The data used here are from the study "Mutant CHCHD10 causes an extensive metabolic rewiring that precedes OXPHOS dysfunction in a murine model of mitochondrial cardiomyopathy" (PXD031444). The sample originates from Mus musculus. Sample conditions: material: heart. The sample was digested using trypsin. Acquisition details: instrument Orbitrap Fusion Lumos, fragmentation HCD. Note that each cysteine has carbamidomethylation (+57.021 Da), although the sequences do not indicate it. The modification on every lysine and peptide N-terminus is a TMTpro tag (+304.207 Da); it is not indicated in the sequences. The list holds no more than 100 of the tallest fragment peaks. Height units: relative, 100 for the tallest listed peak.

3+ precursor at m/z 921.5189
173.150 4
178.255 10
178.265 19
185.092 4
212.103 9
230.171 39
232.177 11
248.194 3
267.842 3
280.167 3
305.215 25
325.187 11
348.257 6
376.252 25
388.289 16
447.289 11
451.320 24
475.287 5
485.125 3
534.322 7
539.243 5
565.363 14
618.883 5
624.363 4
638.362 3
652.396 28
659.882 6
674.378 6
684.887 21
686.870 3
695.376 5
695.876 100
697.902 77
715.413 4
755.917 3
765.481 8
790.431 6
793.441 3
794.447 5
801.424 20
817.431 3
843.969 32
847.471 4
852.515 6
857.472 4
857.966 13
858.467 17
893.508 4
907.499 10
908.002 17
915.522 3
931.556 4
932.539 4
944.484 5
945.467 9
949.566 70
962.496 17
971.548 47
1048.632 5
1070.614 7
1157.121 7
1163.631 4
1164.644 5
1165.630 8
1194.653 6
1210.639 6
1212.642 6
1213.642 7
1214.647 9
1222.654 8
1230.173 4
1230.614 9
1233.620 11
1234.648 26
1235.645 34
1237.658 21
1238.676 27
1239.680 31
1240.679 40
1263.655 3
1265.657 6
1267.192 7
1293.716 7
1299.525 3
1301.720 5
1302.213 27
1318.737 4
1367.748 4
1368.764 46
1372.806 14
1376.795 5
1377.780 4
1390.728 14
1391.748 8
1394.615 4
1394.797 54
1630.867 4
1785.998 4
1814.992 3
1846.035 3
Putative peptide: AASGTKEDPNLVPSISNK and a sodium ion in place of a proton (+21.982 Da), position not fixed by the fragments [fairly confident, 90%]
Precursor neutral mass: 2761.535 Da
Fragment assignments: y1 (451.320); y2 (565.363); y3 (652.396); y4 (765.481); y5 (852.515); y6 (949.566); y6++ (475.287); y7 (1048.632); y10 (1372.806); b1 (376.252); b2 (447.289); b3 (534.322); b7++ (638.362); b8++ (695.876); b10++ (801.424); b11++ (857.966); b12++ (907.499); y6-H2O (931.556); y6-NH3 (932.539); b5-H2O (674.378); b8-H2O++ (686.870); a1 (348.257); precursor-H2O+++ (915.522); internal PNL (325.187); tag ion (305.215); b11++ iso1 (858.467); b12++ iso1 (908.002)